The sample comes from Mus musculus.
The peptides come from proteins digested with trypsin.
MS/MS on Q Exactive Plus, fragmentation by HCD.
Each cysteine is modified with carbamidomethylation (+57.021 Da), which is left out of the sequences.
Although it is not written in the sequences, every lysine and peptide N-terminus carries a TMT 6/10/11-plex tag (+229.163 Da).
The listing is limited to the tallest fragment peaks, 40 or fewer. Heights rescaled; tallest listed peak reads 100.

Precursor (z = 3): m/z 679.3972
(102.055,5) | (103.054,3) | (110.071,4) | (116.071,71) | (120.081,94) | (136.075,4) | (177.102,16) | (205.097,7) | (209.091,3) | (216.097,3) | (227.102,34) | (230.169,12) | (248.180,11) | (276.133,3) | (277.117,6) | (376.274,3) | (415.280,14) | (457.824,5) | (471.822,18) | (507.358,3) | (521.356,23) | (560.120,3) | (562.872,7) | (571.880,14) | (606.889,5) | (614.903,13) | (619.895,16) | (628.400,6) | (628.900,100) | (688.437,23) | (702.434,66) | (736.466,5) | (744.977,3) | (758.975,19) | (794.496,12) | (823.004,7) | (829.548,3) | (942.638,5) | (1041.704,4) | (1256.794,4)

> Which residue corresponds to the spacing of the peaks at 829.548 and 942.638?
For a gap of 113.090, the match is leucine or isoleucine (L/I), with residue mass 113.084.

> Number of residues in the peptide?
It contains 14 residues.

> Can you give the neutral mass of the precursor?
Using (m/z − 1.00728) × 3, the mass is 2035.170 Da.

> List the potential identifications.
LKEIVTNFLAGFEP (0.99)

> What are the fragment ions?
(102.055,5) E immonium | (103.054,3) none | (110.071,4) none | (116.071,71) y1 | (120.081,94) F immonium | (136.075,4) none | (177.102,16) int. GF-28 | (205.097,7) int. GF | (209.091,3) none | (216.097,3) int. TN | (227.102,34) y2-18 | (230.169,12) whole tag | (248.180,11) none | (276.133,3) int. AGF | (277.117,6) int. FE | (376.274,3) none | (415.280,14) b3^2 | (457.824,5) none | (471.822,18) b4^2 | (507.358,3) none | (521.356,23) b5^2 | (560.120,3) none | (562.872,7) b6-18^2 | (571.880,14) b6^2 | (606.889,5) none | (614.903,13) none | (619.895,16) b7-18^2 | (628.400,6) none | (628.900,100) b7^2 | (688.437,23) none | (702.434,66) b8^2 | (736.466,5) none | (744.977,3) none | (758.975,19) b9^2 | (794.496,12) b10^2 | (823.004,7) b11^2 | (829.548,3) b3 | (942.638,5) b4 | (1041.704,4) b5 | (1256.794,4) b7

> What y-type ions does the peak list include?
y1.